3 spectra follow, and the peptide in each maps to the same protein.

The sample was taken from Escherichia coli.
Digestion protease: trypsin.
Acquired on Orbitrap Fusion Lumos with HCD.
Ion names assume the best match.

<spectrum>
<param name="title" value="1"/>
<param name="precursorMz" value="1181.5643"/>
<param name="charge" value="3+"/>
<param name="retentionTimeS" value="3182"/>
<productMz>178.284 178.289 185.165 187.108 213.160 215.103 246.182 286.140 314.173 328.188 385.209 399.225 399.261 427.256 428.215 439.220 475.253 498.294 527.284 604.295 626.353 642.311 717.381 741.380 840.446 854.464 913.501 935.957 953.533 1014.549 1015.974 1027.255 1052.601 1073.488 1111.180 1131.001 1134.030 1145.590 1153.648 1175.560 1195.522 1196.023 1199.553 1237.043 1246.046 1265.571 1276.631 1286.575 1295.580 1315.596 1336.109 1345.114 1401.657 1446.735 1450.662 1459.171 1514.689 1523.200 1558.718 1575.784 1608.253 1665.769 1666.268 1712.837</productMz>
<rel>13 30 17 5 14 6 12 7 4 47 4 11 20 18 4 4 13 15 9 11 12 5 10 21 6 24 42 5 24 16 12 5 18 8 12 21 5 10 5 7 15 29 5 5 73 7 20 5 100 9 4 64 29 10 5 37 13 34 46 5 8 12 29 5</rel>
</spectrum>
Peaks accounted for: {"1295.580": "y24++", "1246.046": "y23++", "1345.114": "y25++", "328.188": "b3", "1558.718": "y29++", "913.501": "y9", "1459.171": "y27++", "1523.200": "y28++", "1666.268": "y31++ isotope", "1401.657": "y26++", "1196.023": "y22++ isotope", "953.533": "b9", "854.464": "b8", "741.380": "b7", "1131.001": "y21++", "1276.631": "y12", "399.261": "a4", "427.256": "b4", "1052.601": "b10", "185.165": "a2", "1014.549": "y10", "1195.522": "y22++", "498.294": "b5", "213.160": "b2", "1514.689": "y28-NH3++", "475.253": "y5", "246.182": "y2", "1665.769": "y31++", "626.353": "b6", "1015.974": "y19++", "604.295": "y6", "399.225": "int VIEG", "717.381": "y7", "1145.590": "y11", "1446.735": "y14", "1315.596": "b24++", "1608.253": "y30++", "1073.488": "y20++", "1175.560": "precursor-H2O+++", "286.140": "int DVA", "215.103": "int VD", "1450.662": "y27-NH3++", "1237.043": "y23-H2O++", "1199.553": "b22++", "1575.784": "y15", "935.957": "y18++", "1712.837": "y16", "1134.030": "b21++", "1286.575": "y24-H2O++", "187.108": "int VD-CO", "1153.648": "b11", "385.209": "int VDVA", "314.173": "int VDV", "1336.109": "y25-H2O++", "428.215": "int AQDL"}
Matches:
1. LVDVAQDLVVTEDDC[Carbamidomethyl]GTHEGIMMTPVIEGGDVK: 99%

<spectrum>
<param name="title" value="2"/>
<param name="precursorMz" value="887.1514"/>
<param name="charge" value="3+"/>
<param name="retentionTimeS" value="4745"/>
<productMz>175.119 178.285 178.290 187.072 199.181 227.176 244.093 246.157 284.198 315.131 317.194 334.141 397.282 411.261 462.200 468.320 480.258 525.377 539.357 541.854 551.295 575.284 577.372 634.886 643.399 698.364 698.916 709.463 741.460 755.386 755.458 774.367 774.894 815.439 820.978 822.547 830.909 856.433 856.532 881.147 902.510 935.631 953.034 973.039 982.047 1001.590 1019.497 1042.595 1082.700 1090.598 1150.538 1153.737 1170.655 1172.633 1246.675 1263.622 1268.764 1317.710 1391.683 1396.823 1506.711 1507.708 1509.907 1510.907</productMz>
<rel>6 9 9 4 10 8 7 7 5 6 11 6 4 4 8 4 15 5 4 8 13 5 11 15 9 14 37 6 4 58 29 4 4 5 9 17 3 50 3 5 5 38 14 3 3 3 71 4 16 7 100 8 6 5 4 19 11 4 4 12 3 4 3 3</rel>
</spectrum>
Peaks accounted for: {"1150.538": "y10", "1019.497": "y9", "755.386": "y7", "856.433": "y8", "935.631": "b9", "698.916": "b13++", "755.458": "b14++", "1263.622": "y11", "822.547": "b8", "1082.700": "b10", "480.258": "y4", "634.886": "b12++", "953.034": "b17++", "698.364": "y6", "551.295": "y5", "1396.823": "b13", "1268.764": "b12", "577.372": "b11++", "317.194": "y3", "199.181": "a2", "820.978": "b15++", "541.854": "b10++", "1153.737": "b11", "462.200": "int FADQ", "227.176": "b2", "246.157": "y2", "244.093": "int DQ", "1090.598": "b20++", "315.131": "int ADQ", "175.119": "y1", "334.141": "int FAD", "902.510": "b16++", "881.147": "precursor-H2O+++", "525.377": "b5", "284.198": "b3", "468.320": "b9++", "187.072": "int AD", "411.261": "int PTVI", "1507.708": "y13 isotope", "397.282": "b4", "1391.683": "y12", "1510.907": "b14 isotope", "1509.907": "b14", "973.039": "b18-NH3++", "1506.711": "y13"}
Matches:
1. ILGLKPTVIFADQIMYTGFAYAAR: 99%

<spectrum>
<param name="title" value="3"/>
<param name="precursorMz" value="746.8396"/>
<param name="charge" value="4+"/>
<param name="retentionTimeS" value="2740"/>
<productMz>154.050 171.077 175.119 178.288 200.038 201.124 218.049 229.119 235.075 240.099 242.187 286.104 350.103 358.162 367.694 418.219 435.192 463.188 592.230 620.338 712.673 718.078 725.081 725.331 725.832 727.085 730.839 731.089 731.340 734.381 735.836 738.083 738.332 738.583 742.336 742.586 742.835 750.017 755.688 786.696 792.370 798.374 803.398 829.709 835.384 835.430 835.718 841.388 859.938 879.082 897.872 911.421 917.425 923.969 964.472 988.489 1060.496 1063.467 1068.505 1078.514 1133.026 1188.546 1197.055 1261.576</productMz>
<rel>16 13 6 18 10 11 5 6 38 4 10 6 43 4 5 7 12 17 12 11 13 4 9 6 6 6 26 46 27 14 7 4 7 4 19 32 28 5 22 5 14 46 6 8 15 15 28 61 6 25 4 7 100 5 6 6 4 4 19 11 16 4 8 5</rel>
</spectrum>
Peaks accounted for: {"917.425": "y22+++", "841.388": "y20+++", "798.374": "y19+++", "731.089": "precursor-CH4SO++++ isotope", "350.103": "b3", "235.075": "b2", "742.586": "precursor-NH3++++", "742.835": "precursor-NH3++++ isotope", "731.340": "precursor-CH4SO++++ 2nd isotope", "730.839": "precursor-CH4SO++++", "879.082": "y21+++", "755.688": "y18+++", "1068.505": "y17++", "742.336": "precursor-H2O++++", "463.188": "b4", "1133.026": "y18++", "835.430": "y7", "734.381": "y6", "712.673": "y17+++", "171.077": "b2-CH4SO", "435.192": "a4", "592.230": "b5", "201.124": "int DL-CO", "1078.514": "y9", "620.338": "y5", "725.081": "y23++++", "1197.055": "y19++", "418.219": "y7++", "964.472": "y8", "859.938": "y14++", "229.119": "int DL", "725.331": "y23++++ isotope", "286.104": "b3-CH4SO", "988.489": "y16++", "803.398": "y13++", "175.119": "y1", "1261.576": "y20++", "923.969": "y15++", "367.694": "y6++", "1188.546": "y19-NH3++", "358.162": "int DLE", "1060.496": "y9-H2O"}
Matches:
1. SM[Oxidation]DLEQEC[Carbamidomethyl]EQLREELNETNSETKR: 99%

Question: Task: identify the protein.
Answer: DNA-directed RNA polymerase subunit beta' (rpoC, P0A8T8).

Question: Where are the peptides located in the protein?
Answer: SMDLEQECEQLREELNETNSETKR (191-214), ILGLKPTVIFADQIMYTGFAYAAR (611-634), LVDVAQDLVVTEDDCGTHEGIMMTPVIEGGDVK (800-832).

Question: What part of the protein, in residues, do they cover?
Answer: 6% of the protein: 81 of 1407 residues.